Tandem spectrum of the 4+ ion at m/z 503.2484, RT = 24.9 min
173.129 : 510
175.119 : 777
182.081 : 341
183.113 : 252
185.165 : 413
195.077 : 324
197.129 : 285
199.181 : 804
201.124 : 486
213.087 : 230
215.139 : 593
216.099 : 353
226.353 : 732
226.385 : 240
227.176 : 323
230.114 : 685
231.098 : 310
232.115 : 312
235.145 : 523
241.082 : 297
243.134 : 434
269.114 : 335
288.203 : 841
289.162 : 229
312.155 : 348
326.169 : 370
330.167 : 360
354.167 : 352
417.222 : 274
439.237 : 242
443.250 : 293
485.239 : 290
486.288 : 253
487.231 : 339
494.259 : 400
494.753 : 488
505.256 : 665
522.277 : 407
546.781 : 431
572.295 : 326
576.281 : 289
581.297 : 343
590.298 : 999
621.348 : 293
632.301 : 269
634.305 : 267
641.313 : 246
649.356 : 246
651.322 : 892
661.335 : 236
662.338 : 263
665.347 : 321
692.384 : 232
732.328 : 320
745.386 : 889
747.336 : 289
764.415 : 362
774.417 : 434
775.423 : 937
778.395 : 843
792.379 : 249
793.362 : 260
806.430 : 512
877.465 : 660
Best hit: VTELEC[+57.0215]VSSQANAVHTHK
Estimated probability: 0.99
Modifications: carbamidomethylation on C6
Formula: C83H136N26O30S
Mass error: +0.4 ppm
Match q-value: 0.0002
Precursor neutral mass: 2008.964 Da
Peaks accounted for:
173.129 : 510 [a2]
175.119 : 777 [unassigned]
182.081 : 341 [unassigned]
183.113 : 252 [b2-H2O]
185.165 : 413 [unassigned]
195.077 : 324 [unassigned]
197.129 : 285 [unassigned]
199.181 : 804 [unassigned]
201.124 : 486 [b2]
213.087 : 230 [unassigned]
215.139 : 593 [unassigned]
216.099 : 353 [unassigned]
226.353 : 732 [unassigned]
226.385 : 240 [unassigned]
227.176 : 323 [unassigned]
230.114 : 685 [unassigned]
231.098 : 310 [unassigned]
232.115 : 312 [unassigned]
235.145 : 523 [unassigned]
241.082 : 297 [unassigned]
243.134 : 434 [unassigned]
269.114 : 335 [unassigned]
288.203 : 841 [unassigned]
289.162 : 229 [unassigned]
312.155 : 348 [b3-H2O]
326.169 : 370 [unassigned]
330.167 : 360 [b3]
354.167 : 352 [unassigned]
417.222 : 274 [unassigned]
439.237 : 242 [y8++]
443.250 : 293 [b4]
485.239 : 290 [unassigned]
486.288 : 253 [unassigned]
487.231 : 339 [unassigned]
494.259 : 400 [y9-H2O++]
494.753 : 488 [y9-NH3++]
505.256 : 665 [y4-NH3]
522.277 : 407 [y4]
546.781 : 431 [y10++]
572.295 : 326 [b5]
576.281 : 289 [unassigned]
581.297 : 343 [y11-H2O++]
590.298 : 999 [y11++]
621.348 : 293 [y5]
632.301 : 269 [unassigned]
634.305 : 267 [unassigned]
641.313 : 246 [unassigned]
649.356 : 246 [unassigned]
651.322 : 892 [unassigned]
661.335 : 236 [unassigned]
662.338 : 263 [unassigned]
665.347 : 321 [unassigned]
692.384 : 232 [y6]
732.328 : 320 [b6]
745.386 : 889 [unassigned]
747.336 : 289 [unassigned]
764.415 : 362 [unassigned]
774.417 : 434 [unassigned]
775.423 : 937 [unassigned]
778.395 : 843 [unassigned]
792.379 : 249 [unassigned]
793.362 : 260 [unassigned]
806.430 : 512 [y7]
877.465 : 660 [y8]

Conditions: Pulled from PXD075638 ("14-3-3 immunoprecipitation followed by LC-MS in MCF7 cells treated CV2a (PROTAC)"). Derived from Homo sapiens. Conditions of this sample: strain: MCF7; material: cells; extract: pan-14-3-3 immunoprecipitation. Digested with trypsin. Precursors were fragmented using HCD; instrument: Orbitrap Exploris 480.